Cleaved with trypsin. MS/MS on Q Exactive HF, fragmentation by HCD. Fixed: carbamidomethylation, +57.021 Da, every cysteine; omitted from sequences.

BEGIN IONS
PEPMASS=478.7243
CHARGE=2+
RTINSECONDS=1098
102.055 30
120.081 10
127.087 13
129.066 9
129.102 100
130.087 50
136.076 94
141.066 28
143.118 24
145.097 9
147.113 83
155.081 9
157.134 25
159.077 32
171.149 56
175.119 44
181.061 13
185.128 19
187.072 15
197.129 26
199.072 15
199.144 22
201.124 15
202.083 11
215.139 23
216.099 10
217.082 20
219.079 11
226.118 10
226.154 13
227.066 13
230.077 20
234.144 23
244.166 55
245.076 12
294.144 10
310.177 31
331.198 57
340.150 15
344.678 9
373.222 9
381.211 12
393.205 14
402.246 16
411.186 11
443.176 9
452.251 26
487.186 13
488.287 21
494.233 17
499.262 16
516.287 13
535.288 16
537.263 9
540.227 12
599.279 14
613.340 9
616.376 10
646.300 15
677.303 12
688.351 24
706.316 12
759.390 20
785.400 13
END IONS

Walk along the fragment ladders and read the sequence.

Charge 2+ and m/z 478.7243 put the neutral mass of the precursor at 955.434 Da.

Start at 19.018 (water plus a proton) and follow the y series from the C-terminus:
y1 147.113: +128.095 = K
y2 310.177: +163.064 = Y
y3 381.211: +71.034 = A
y4 452.251: +71.040 = A
y5 599.279: +147.028 = M(+15.99)
From: last y ion; to: whole peptide (MH+); difference: 357.16 = a gap, not read here

What the steps support is [357.16 Da]M(ox)AAYK; they leave the rest open.

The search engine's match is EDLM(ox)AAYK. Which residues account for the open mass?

- EDL: calculated 357.154, observed 357.16
Calculated mass 955.432 Da; observed 955.434 Da.

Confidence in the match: 0.99
Interpreted peaks: {"102.055": "a1", "129.102": "y1-H2O", "130.087": "y1-NH3", "136.076": "Y immonium", "147.113": "y1", "217.082": "a2", "227.066": "b2-H2O", "245.076": "b2", "310.177": "y2", "340.150": "b3-H2O", "381.211": "y3", "452.251": "y4", "487.186": "b4-H2O", "535.288": "y5-CH4SO", "599.279": "y5"}